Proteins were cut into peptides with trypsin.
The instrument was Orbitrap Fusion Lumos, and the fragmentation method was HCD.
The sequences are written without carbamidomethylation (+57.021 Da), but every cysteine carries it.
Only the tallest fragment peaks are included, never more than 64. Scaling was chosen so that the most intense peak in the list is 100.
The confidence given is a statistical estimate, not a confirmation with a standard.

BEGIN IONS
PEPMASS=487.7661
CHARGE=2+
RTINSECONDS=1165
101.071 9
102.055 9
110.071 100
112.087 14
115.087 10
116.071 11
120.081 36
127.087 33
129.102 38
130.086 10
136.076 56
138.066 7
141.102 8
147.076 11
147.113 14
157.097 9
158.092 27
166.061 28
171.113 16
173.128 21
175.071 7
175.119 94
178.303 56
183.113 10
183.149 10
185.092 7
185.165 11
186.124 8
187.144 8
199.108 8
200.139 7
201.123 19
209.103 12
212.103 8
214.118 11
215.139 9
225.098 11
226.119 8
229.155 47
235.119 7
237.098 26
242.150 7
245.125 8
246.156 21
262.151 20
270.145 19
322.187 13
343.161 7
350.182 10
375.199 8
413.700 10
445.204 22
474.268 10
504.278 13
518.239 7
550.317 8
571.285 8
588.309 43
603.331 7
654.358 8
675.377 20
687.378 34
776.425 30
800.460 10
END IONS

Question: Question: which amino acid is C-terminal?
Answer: Arginine, written R.

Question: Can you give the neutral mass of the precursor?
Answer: M = (m/z − 1.00728) × 2 = 973.518 Da.

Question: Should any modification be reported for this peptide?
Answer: None to report.

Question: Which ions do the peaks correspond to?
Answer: [(102.055, "imm. E"), (112.087, "imm. R-NH3"), (147.076, "a2+"), (158.092, "y1-NH3+"), (175.071, "b2+"), (175.119, "y1+"), (246.156, "y2+"), (270.145, "b3-H2O+"), (343.161, "internal NVE"), (375.199, "y3+"), (474.268, "y4+"), (571.285, "y5-NH3+"), (588.309, "y5+"), (687.378, "y6+"), (800.460, "y7+")]

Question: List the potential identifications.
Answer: SSLVNVEAR - 0.99

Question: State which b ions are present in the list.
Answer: b2.

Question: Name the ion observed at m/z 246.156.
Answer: That's y2+ at m/z 246.156, in other words the last 2 residues (AR), charge 1+.